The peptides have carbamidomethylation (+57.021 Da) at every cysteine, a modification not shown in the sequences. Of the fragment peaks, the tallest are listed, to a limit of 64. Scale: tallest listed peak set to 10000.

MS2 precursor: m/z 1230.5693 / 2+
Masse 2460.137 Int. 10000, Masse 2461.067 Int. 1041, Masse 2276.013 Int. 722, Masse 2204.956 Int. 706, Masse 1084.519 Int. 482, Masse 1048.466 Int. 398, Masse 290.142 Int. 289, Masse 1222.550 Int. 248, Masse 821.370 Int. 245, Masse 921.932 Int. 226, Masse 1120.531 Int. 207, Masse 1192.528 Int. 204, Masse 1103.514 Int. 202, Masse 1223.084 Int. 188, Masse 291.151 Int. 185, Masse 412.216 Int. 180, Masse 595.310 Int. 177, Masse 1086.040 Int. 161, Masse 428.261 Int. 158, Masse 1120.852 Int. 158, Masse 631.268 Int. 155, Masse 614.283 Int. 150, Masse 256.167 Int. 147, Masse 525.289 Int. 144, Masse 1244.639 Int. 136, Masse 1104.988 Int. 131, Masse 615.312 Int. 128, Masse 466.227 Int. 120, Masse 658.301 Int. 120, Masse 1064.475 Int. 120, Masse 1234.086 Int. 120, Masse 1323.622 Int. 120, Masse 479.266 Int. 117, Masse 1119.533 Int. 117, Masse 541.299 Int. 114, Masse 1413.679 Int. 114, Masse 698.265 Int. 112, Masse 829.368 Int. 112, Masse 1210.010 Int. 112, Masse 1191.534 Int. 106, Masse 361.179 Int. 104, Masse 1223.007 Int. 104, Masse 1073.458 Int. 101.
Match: LAAPTASDEDLWAALDDACLADR, probability 0.90
Monoisotopic mass: 2459.1275 Da | Matched intensity: 16% | Cleavages seen: 6 of 22 | From protein: ABC transporter, ATP-binding protein cydC (cydC, A0A0H3C4M4)
Labelled peaks: y21 (2276.013); y20 (2204.956); b11 (1084.519); y9 (1048.466); y2 (290.142); b3 (256.167); b13-H2O (1323.622); y3 (361.179)

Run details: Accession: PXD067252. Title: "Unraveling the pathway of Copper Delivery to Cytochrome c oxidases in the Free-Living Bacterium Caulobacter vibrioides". This sample is of Caulobacter vibrioides NA1000 origin. Experimental condition: strain: NA1000; material: whole cells. Digestion of the proteins employed trypsin. Mass spectrometer: timsTOF Pro.